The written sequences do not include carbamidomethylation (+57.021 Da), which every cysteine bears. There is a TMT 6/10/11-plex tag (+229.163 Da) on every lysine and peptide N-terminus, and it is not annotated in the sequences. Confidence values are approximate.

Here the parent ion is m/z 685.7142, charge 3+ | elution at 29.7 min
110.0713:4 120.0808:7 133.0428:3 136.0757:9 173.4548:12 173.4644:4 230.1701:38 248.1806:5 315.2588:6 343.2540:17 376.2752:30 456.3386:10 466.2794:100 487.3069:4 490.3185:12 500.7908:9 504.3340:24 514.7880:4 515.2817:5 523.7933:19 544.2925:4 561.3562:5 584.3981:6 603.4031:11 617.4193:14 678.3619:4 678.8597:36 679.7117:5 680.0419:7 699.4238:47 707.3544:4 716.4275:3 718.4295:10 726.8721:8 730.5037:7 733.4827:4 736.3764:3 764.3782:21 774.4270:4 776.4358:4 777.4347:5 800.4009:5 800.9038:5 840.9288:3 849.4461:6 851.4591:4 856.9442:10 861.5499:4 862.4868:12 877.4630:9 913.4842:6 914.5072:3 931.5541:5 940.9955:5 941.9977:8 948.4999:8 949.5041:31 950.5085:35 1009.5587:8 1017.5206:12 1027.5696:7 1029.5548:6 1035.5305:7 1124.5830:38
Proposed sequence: LLQDYFN(deam)GRDLNK
How sure: 0.99
Mods: deamidation on N7 | Theoretical neutral mass: 2054.1202 Da | Mass error: +0.3 ppm | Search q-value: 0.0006 | Source protein: Heat shock 70 kDa protein 1-like (HSPA1L, P34931) | Location: 351-363 | Precursor neutral mass: 2054.121 Da | Order taken from the database: G8-R9
Annotation: immonium F at 120.0808 | immonium Y at 136.0757 | tag ion at 230.1701 | a1 at 315.2588 | b1 at 343.2540 | y1 at 376.2752 | b2 at 456.3386 | y6++ at 466.2794 | y2 at 490.3185 | y7-H2O++ at 514.7880 | y7-NH3++ at 515.2817 | y7++ at 523.7933 | b3 at 584.3981 | y3 at 603.4031 | y9++ at 678.8597 | parent-H2O+++ at 679.7117 | parent-NH3+++ at 680.0419 | b4 at 699.4238 | y4 at 718.4295 | b10++ at 726.8721 | y10++ at 736.3764 | y11++ at 800.4009 | y11++ iso1 at 800.9038 | y12++ at 856.9442 | b5 at 862.4868 | y6 at 931.5541 | b6 at 1009.5587 | y7-NH3 at 1029.5548 | b7 at 1124.5830

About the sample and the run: Biological source: Homo sapiens. The sample: material: sperm from semen; clinical group: normal. The peptides result from digestion with trypsin. Setup: Orbitrap Fusion, HCD.